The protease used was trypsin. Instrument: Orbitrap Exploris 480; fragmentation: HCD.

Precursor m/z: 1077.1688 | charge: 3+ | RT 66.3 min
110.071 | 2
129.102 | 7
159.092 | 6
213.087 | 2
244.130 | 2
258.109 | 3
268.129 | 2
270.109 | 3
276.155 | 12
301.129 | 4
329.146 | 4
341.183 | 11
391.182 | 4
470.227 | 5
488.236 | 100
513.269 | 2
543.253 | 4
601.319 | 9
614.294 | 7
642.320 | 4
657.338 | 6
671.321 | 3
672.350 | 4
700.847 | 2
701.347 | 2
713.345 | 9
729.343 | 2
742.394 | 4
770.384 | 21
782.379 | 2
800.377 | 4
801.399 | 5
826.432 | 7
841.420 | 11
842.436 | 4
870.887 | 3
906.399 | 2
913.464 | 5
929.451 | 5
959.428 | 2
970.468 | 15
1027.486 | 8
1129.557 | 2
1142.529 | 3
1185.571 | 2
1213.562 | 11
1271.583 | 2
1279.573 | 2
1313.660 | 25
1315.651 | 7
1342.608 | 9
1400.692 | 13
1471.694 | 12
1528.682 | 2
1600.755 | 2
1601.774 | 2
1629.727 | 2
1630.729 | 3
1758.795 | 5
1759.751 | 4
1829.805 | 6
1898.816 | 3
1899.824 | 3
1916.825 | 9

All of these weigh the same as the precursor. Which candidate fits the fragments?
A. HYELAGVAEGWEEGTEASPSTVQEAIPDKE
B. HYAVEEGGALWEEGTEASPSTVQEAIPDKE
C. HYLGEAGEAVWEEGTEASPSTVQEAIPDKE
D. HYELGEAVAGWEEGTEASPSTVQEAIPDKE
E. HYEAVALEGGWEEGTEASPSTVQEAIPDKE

A
How many b and y ions does each candidate match? 29 for A, 23 for B, 24 for C, 25 for D and 25 for E.

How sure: almost certain
Identified fragments:
110.071: imm. H
159.092: imm. W
213.087: PD internal
244.130: DK internal
258.109: QE internal
276.155: y2
301.129: b2
329.146: QEA internal
341.183: PDK internal
391.182: y3
470.227: y4-H2O
488.236: y4
513.269: PSTVQ internal
543.253: b4
601.319: y5
614.294: b5
657.338: y12++
671.321: b6
672.350: y6
700.847: y13++
701.347: y13++ iso1
742.394: a7
770.384: b7
801.399: y7
841.420: b8
870.887: b16-H2O++
906.399: b17-H2O++
929.451: y8
970.468: b9
1027.486: b10
1129.557: y10
1185.571: a11
1213.562: b11
1271.583: y24-NH3++
1279.573: b24++
1313.660: y12
1342.608: b12
1400.692: y13
1528.682: b14
1600.755: y15
1629.727: b15
1630.729: b15 iso1
1758.795: b16
1829.805: b17
1898.816: b18-H2O
1899.824: b18-H2O iso1
1916.825: b18